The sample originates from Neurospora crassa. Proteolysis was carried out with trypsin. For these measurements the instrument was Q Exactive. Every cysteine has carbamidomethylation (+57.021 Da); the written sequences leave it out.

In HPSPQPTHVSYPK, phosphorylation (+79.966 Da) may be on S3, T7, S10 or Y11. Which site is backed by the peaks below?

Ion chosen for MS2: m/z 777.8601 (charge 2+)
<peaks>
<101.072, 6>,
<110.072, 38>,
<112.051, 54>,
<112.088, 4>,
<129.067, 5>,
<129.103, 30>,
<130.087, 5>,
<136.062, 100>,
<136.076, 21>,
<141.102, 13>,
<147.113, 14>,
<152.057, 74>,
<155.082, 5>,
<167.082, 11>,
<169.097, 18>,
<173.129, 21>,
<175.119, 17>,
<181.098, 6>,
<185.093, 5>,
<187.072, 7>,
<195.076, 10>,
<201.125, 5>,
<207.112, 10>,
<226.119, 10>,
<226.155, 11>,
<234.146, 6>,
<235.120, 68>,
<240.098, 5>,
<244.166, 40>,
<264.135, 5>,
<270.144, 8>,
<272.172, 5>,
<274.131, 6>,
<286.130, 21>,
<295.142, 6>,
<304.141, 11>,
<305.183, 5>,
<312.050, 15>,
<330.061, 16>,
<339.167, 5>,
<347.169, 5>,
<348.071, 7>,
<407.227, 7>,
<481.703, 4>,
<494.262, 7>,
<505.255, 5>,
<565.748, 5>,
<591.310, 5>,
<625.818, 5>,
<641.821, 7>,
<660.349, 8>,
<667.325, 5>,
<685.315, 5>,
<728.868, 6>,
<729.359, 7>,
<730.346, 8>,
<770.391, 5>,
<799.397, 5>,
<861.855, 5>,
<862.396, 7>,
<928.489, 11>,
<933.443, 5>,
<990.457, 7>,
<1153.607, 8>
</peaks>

The signal assigned to y8 at 928.489 and y10 at 1153.607 is compatible with S3 and not with T7. The fragment evidence, y4 at 494.262, y8 at 928.489 and y10 at 1153.607, agrees with S3 but not with S10. S3 accounts for y3 at 407.227, y8 at 928.489 and y10 at 1153.607, which Y11 cannot do. The modification sits at S3, so the peptide is HPS(ph)PQPTHVSYPK.

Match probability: 99%
What each peak is: 101.07 = Q immonium; 110.07 = H immonium; 129.10 = y1-18; 130.09 = y1-17; 136.08 = Y immonium; 147.11 = y1; 226.16 = y2-18; 235.12 = b2; 244.17 = y2; 304.14 = b3-98; 407.23 = y3; 481.70 = b8^2+; 494.26 = y4; 565.75 = b10-18^2+; 660.35 = y12-98^2+; 728.87 = p-98^2+; 928.49 = y8; 1153.61 = y10